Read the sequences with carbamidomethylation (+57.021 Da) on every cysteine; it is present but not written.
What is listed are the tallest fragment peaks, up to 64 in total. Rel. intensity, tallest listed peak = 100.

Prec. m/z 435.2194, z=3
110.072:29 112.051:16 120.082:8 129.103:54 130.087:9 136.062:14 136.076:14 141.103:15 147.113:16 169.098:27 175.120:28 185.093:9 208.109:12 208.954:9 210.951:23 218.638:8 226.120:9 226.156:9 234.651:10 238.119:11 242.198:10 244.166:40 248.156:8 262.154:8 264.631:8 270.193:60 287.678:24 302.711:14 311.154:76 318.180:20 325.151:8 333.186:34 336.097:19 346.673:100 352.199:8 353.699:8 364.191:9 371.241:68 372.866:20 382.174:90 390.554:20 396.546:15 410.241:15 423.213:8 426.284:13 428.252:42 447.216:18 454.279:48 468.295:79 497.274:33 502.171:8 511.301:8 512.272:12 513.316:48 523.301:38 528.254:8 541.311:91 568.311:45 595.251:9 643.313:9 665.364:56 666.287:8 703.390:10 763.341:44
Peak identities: y1 +K (147.113) | y2 +P (244.166) | y4 +PS (428.252) | y5 +S[Phospho] (595.251) | y6 +A (666.287) | y7 +P (763.341) | y7++ (382.174) | b2 +RL (270.193) | b4 +PS (454.279) | b5 +S (541.311) | y1-H2O (129.103) | y1-NH3 (130.087) | y2-H2O (226.156) | y4-H2O (410.241) | y5-H3PO4 (497.274) | y6-H3PO4 (568.311) | y7-H3PO4 (665.364) | y7-H3PO4++ (333.186) | b3-H2O++ (175.120) | b4-H2O++ (218.638) | b5-H2O (523.301) | b5-H2O++ (262.154) | a2 (242.198) | a4 (426.284) | a5 (513.316) | PA-CO internal (141.103) | PA internal (169.098) | PS internal (185.093) | PAS[Phospho] internal (336.097)
Suggested sequence: RLPSSPAS[Phospho]PSPK (high, 90%); alternatively RLPSSPASPS[Phospho]PK (very low, 5%)
Localization is not certain.
Modified residues: phosphorylation on S8 | Theoretical neutral mass: 1302.6333 Da | Precursor error: +2.3 ppm | Matched intensity: 56% | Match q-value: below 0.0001 | Source protein: Band 4.1-like protein 1 (EPB41L1, Q9H4G0) | Residues: 537-548 | Stretches of unproven order: R1-L2, P3-S4, P9-S10

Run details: The sample analysed here came from Homo sapiens. Experimental condition: material: brain tissue, perirhinal cortex; clinical group: Alzheimer's disease (Braak stage III-IV); extract: Fe(III)-IMAC phosphopeptide enrichment. The digesting enzyme was trypsin. Spectra were acquired by HCD fragmentation; the instrument was Q Exactive HF.